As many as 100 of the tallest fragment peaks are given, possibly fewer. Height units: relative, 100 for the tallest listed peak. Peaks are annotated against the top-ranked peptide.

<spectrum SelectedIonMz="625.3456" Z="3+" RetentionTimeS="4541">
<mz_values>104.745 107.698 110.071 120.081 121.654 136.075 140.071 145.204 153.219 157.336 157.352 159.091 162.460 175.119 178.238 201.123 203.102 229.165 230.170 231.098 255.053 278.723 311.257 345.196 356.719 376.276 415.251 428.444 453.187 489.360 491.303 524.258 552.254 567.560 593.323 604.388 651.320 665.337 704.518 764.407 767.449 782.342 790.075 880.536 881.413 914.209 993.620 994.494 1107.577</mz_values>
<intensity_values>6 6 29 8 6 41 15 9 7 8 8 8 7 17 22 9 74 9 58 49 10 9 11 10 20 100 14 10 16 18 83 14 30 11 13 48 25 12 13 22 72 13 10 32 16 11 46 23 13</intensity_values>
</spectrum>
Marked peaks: 110.071 is imm. H | 136.075 is imm. Y | 203.102 is a_2 | 230.170 is whole tag | 231.098 is b_2 | 376.276 is y_1 | 453.187 is internal-SNNH | 491.303 is y_2 | 604.388 is y_3 | 767.449 is y_4 | 782.342 is b_7 | 880.536 is y_5 | 881.413 is b_8 | 993.620 is y_6 | 994.494 is b_9 | 1107.577 is b_10
Shortlist:
  TEVSNNHVLIYLDK(tmt) [very high, 99%]
Elemental formula: C81[13C]4H137N20[15N]O26
Calculated monoisotopic mass: 1873.0148 Da
Error: +0.1 ppm
Cleavages seen: 8 of 13
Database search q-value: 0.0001
Measured neutral mass: 1873.015 Da

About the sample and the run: The specimen is from Felis catus. The sample: material: kidney medulla. Digestion: trypsin. Mass spectrometer used: Orbitrap Fusion Lumos.